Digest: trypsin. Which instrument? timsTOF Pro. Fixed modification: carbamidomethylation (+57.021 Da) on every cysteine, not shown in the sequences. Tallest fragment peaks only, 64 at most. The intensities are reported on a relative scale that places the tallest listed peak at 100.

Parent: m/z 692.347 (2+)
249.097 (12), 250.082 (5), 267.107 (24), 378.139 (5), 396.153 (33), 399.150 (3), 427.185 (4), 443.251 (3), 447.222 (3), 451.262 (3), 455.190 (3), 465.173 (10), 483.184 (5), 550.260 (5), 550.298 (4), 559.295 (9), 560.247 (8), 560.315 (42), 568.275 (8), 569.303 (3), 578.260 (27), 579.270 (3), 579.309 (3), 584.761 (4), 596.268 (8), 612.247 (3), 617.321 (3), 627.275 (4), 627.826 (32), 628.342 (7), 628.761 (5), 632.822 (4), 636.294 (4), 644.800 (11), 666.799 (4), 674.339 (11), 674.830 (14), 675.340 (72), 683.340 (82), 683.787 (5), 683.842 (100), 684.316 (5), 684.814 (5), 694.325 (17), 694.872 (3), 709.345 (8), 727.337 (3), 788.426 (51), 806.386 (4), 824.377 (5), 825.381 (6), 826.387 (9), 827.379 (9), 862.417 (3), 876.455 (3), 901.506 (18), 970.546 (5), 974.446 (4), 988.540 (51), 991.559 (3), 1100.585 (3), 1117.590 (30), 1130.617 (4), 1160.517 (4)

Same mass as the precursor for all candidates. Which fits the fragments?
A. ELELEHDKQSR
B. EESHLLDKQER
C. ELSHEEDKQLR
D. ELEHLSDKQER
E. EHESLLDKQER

E = EHESLLDKQER. Matched b and y ion counts: 1 for A, 10 for B, 3 for C, 5 for D and 15 for E.

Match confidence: near certain
Interpreted peaks:
mz,ion
249.10,b(2)-H2O
267.11,b(2)
378.14,b(3)-H2O
396.15,b(3)
443.25,internal-ESLL
451.26,y(7)++
455.19,a(4)
465.17,b(4)-H2O
483.18,b(4)
559.30,y(9)++
560.32,y(4)
568.28,a(5)
578.26,b(5)-H2O
596.27,b(5)
627.83,y(10)++
675.34,y(5)
683.34,parent-H2O++
683.84,parent-NH3++
709.35,b(6)
788.43,y(6)
824.38,b(7)
901.51,y(7)
988.54,y(8)
1117.59,y(9)